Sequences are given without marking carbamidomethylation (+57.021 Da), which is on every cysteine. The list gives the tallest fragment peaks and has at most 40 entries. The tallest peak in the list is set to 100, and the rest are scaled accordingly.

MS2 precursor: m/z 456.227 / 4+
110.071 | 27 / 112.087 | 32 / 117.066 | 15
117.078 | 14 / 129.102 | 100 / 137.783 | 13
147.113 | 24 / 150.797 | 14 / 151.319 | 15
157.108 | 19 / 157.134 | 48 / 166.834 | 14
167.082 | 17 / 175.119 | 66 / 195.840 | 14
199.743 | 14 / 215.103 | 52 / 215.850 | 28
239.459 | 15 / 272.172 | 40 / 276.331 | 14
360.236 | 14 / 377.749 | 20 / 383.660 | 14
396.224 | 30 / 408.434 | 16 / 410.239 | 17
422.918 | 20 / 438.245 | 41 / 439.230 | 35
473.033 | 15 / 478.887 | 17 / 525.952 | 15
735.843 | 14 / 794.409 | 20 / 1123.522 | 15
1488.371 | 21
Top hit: unassigned
Measured neutral mass: 1820.879 Da

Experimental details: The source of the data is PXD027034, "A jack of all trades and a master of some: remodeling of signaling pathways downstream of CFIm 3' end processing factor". Sample source (organism): Homo sapiens. Conditions of this sample: material: cultured cells (cell line). Instrument = Q Exactive HF.